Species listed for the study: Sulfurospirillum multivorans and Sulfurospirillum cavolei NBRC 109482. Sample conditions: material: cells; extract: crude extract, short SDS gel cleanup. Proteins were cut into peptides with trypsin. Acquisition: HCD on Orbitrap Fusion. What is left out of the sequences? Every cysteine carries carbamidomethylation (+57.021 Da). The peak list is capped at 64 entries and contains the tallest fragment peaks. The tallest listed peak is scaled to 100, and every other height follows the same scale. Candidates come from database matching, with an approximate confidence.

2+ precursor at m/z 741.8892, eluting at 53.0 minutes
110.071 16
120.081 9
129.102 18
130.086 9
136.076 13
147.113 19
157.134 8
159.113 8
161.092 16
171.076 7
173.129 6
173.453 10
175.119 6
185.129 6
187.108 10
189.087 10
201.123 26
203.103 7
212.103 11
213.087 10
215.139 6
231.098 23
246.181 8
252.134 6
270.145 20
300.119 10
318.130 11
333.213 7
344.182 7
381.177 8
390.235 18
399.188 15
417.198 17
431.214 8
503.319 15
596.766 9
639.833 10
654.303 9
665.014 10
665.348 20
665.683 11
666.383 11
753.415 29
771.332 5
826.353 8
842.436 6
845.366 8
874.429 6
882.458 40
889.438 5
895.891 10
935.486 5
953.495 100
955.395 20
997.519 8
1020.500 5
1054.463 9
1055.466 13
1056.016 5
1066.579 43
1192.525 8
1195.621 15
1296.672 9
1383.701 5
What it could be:
1. VSTEIAESYLGSVK, probability 99%
Precursor error: +1.7 ppm
Explained intensity: 67%
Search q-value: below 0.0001
From protein: RND family protein (SMUL_0802, A0AA86DYW4)
Observed mass: 1481.764 Da
Interpreted peaks:
147.113  y1
246.181  y2
333.213  y3
390.235  y4
503.319  y5
666.383  y6
753.415  y7
882.458  y8
953.495  y9
1066.579  y10
1195.621  y11
1296.672  y12
1383.701  y13
187.108  b2
417.198  b4
129.102  y1-H2O
130.086  y1-NH3
935.486  y9-H2O
639.833  y12-H2O++
270.145  b3-H2O
399.188  b4-H2O
159.113  a2
157.134  internal-IA-CO
161.092  internal-ST-CO
171.076  internal-ST-H2O
185.129  internal-IA
189.087  internal-ST
203.103  internal-TE-CO
213.087  internal-TE-H2O
231.098  internal-TE
300.119  internal-STE-H2O
318.130  internal-STE
344.182  internal-TEI
431.214  internal-STEI
136.076  Y immonium